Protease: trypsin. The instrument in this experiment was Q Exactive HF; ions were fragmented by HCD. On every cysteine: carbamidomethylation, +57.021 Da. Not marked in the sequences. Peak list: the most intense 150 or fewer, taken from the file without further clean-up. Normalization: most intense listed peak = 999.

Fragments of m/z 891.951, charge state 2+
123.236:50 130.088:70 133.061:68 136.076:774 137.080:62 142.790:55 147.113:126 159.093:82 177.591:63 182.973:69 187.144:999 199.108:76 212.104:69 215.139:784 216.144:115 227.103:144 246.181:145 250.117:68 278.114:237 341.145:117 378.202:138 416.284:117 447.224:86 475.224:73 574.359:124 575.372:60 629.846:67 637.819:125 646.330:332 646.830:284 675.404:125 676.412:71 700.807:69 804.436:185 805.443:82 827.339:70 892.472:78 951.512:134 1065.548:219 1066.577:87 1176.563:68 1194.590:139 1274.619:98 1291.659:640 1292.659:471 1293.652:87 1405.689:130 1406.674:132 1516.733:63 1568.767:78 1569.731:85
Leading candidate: TLYNPENFETGTGIVK
Assignment confidence: 99%
Formula: C80H123N19O27
Monoisotopic mass: 1781.8836 Da
Explained intensity: 86%
Cleavages seen: 12 of 15
Residues the ladder does not order: T1-L2, G11-T12, G13-I14
Peak assignments:
mz,ion
130.088,y_1-NH3
136.076,Y immonium
137.080,Y immonium M+1
147.113,y_1
187.144,a_2
199.108,internal-PE-CO
212.104,internal-NP
215.139,b_2
216.144,b_2 M+1
227.103,internal-PE
246.181,y_2
250.117,internal-YN-CO
278.114,internal-YN
341.145,internal-NPE
378.202,b_3
416.284,y_4
475.224,b_4-NH3
574.359,y_6
637.819,y_12-NH3 2+
646.330,y_12 2+
646.830,y_12 2+ M+1
675.404,y_7
676.412,y_7 M+1
804.436,y_8
805.443,y_8 M+1
951.512,y_9
1065.548,y_10
1194.590,y_11
1274.619,y_12-NH3
1291.659,y_12
1292.659,y_12 M+1
1293.652,y_12 M+2
1405.689,y_13
1568.767,y_14